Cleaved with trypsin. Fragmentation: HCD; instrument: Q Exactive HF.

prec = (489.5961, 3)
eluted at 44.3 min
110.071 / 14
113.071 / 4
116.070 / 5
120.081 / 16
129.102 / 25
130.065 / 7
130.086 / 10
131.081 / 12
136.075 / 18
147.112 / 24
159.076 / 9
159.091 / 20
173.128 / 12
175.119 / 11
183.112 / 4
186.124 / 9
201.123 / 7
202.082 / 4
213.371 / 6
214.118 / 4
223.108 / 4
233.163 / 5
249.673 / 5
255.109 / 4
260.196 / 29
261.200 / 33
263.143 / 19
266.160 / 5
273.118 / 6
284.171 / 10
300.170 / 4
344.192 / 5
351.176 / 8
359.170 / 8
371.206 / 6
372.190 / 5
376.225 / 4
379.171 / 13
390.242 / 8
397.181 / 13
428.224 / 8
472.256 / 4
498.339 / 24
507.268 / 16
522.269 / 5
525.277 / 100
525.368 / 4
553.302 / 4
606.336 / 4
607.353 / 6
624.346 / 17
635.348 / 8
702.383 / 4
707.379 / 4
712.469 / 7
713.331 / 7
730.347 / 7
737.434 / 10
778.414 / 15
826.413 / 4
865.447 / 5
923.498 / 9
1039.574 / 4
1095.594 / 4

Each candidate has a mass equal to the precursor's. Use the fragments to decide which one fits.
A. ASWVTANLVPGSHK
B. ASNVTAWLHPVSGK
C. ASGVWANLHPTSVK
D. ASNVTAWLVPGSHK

D

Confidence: 0.99
Matched peaks: y5 525.277, y1-H2O 129.102, y1 147.112, immonium W 159.091, y5++ 263.143, y6 624.346, y5-H2O 507.268, immonium H 110.071, internal-PGSH 379.171, internal-VT-CO 173.128, a2 131.081, y2 284.171, y1-NH3 130.086, y7 737.434, b2 159.076, y8 923.498, internal-NV-CO 186.124, internal-TAW 359.170, y4 428.224, internal-VT 201.123, b7 730.347, b7-NH3 713.331, y3 371.206, b3 273.118, y2-H2O 266.160, b4 372.190, a4 344.192, y10 1095.594, internal-VT-H2O 183.112, internal-NV 214.118, internal-WL 300.170, internal-SN 202.082, b8-NH3 826.413, b3-H2O 255.109, y6-H2O 606.336, internal-TAWL 472.256